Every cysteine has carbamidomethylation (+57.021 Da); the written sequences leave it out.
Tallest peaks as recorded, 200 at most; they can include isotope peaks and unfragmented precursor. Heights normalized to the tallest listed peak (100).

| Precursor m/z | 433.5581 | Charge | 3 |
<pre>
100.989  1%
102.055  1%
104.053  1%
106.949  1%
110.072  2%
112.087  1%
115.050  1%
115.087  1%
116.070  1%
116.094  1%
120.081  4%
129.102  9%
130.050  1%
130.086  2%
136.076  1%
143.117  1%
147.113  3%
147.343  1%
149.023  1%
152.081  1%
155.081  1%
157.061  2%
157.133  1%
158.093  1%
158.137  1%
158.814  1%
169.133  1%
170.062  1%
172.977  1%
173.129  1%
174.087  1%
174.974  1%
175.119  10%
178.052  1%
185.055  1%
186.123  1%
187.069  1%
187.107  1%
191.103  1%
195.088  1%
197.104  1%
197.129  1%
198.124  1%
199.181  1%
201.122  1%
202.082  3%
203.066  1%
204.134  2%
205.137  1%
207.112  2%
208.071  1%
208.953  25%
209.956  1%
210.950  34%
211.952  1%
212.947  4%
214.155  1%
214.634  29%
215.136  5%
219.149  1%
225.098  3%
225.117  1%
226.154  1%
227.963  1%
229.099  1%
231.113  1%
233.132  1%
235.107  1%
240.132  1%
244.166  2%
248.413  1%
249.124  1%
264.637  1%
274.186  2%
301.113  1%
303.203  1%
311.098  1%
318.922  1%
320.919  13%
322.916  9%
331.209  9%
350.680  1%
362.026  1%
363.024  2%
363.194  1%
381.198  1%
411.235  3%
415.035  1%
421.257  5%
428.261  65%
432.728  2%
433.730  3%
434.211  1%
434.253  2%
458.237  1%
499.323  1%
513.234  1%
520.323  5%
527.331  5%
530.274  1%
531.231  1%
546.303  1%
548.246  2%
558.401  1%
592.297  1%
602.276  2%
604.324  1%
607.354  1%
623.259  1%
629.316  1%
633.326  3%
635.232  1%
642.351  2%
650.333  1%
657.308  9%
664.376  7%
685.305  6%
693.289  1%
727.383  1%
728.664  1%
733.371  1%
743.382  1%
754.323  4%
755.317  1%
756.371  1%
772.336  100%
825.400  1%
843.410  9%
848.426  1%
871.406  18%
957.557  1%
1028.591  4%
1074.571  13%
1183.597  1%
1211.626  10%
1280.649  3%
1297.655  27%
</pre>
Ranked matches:
  SHRFEDVPGVR, probability 99%
Modified residues: none | Calculated monoisotopic mass: 1297.6527 Da | Backbone bonds with an ion: 10 of 10 | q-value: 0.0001 | Source protein: Anion exchange protein 2 (SLC4A2, P04920) | Protein positions: 275-285 | Protein's organism: Homo sapiens | Observed mass: 1297.652 Da | Residues whose order the peaks leave open: none
Explained peaks:
* 175.119 = y1
* 274.186 = y2
* 331.209 = y3
* 428.261 = y4
* 214.634 = y4(2+)
* 527.331 = y5
* 642.351 = y6
* 1074.571 = y9
* 1211.626 = y10
* 225.098 = b2
* 381.198 = b3
* 191.103 = b3(2+)
* 264.637 = b4(2+)
* 657.308 = b5
* 772.336 = b6
* 871.406 = b7
* 158.093 = y1-17
* 411.235 = y4-17
* 754.323 = b6-18
* 755.317 = b6-17
* 197.104 = a2
* 629.316 = a5
* 843.410 = a7
* 155.081 = internal PG
* 169.133 = internal VP-28
* 197.129 = internal VP
* 548.246 = internal RFED
* 102.055 = immonium E
* 110.072 = immonium H
* 112.087 = immonium R-17
* 120.081 = immonium F
* 215.136 = y4(2+) isotope

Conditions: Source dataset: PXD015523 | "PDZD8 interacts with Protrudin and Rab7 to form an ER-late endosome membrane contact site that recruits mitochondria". The sample originates from Homo sapiens. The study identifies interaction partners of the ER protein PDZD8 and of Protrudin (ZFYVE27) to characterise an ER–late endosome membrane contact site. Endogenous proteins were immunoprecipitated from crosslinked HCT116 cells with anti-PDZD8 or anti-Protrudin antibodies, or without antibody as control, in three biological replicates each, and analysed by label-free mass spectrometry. The sample: strain: HCT116; material: cells; treatment: DSP crosslinking; extract: immunoprecipitation, on-bead tryptic digest. Proteolytic enzyme: trypsin. Instrument: Q Exactive Plus. Where isotope peaks gave a fragment's charge, it was converted to its singly charged m/z.